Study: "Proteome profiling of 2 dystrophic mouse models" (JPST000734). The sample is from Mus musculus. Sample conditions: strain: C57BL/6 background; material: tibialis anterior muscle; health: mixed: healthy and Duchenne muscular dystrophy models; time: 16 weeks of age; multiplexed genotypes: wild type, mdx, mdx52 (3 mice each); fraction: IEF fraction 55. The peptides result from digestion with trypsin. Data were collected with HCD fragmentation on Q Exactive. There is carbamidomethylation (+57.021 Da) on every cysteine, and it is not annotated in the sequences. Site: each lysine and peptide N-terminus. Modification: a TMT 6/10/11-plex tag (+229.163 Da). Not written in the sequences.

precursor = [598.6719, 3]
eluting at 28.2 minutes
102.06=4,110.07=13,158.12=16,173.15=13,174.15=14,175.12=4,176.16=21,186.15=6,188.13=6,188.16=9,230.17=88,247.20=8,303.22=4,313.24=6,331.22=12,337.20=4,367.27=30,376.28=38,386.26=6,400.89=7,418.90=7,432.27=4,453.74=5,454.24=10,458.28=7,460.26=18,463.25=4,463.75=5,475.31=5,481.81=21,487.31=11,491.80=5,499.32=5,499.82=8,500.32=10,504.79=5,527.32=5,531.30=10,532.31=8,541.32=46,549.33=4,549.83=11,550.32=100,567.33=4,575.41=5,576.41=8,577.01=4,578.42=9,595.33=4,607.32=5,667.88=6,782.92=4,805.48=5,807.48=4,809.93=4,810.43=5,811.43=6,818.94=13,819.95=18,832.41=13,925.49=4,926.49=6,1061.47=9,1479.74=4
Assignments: 102.06 (imm(E)), 230.17 (cleaved tag), 303.22 (a1), 331.22 (b1), 367.27 (y2²⁺), 376.28 (y1), 432.27 (a2), 460.26 (b2), 481.81 (y4²⁺), 531.30 (b3), 667.88 (y7²⁺), 832.41 (b5), 1061.47 (b7)
Top candidate: TEAWDNDKK (99%)
PTMs: only the fixed ones | Calculated mass: 1792.9928 Da | Mass error: +0.6 ppm | Source protein: Nebulin (Neb, A0A571BF58) | Protein positions: 3691-3699 | Residues whose order the peaks leave open: W4-D5, N6-D7